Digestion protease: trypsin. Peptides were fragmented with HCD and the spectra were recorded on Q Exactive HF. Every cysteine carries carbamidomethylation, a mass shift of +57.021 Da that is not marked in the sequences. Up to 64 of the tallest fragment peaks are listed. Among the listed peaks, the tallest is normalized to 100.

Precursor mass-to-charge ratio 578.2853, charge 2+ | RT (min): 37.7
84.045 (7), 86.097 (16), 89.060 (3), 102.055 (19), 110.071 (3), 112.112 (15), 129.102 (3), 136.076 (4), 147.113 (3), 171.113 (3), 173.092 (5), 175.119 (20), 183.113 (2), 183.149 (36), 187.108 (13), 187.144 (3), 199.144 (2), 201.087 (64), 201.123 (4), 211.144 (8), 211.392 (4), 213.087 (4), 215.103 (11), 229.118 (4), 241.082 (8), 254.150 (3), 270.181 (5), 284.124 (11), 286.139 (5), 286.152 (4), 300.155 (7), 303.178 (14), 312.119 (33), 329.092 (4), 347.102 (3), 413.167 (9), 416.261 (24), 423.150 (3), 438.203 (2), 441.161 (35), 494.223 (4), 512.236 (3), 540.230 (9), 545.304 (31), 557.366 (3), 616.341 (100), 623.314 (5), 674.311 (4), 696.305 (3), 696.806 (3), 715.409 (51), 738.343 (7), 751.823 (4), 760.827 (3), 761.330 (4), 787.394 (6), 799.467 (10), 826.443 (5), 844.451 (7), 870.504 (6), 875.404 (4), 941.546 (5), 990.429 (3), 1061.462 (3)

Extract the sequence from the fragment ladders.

Precursor m/z 578.2853, charge 2+, neutral mass 1154.556 Da.

y-ion series, C-terminus onward, starting at 19.018 (water plus a proton):
y1 175.119: +156.101 = R
y2 303.178: +128.059 = Q
y3 416.261: +113.083 = L/I
y4 545.304: +129.043 = E
y5 616.341: +71.037 = A
y6 715.409: +99.068 = V
y7 844.451: +129.042 = E
From the final y ion to the full peptide (MH+): 311.11 = a gap that this step does not resolve

In the b series, reading runs from the N-terminus and begins at a proton (1.007):
b(n) 241.082: +240.075 = a gap that this step does not resolve
b(n) 312.119: +71.037 = A
b(n) 441.161: +129.042 = E
b(n) 540.230: +99.069 = V

Putting the steps together: <240.075>AEVAELQR. This is not a full sequence. Any L could be I.

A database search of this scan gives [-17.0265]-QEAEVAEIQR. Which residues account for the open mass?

240.075 Da is [-17.0265]-QE, whose residues add up to 240.075.
Peptide mass: 1154.557 Da (calculated).

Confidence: 99%
Peak annotations: y5 at 616.34 | int. EA at 201.09 | y6 at 715.41 | b4 at 441.16 | b3 at 312.12 | y4 at 545.30 | y3 at 416.26 | y1 at 175.12 | imm(E) at 102.06 | imm(L/I) at 86.10 | y2 at 303.18 | a3 at 284.12 | b5 at 540.23 | a4 at 413.17 | b2 at 241.08 | int. AEV at 300.16 | y7 at 844.45 | a1 at 84.05 | int. EA-CO at 173.09 | y7-H2O at 826.44 | int. EV-CO at 201.12 | int. EV at 229.12 | y2-NH3 at 286.15 | a2 at 213.09 | a5 at 512.24 | b4-H2O at 423.15 | int. VA at 171.11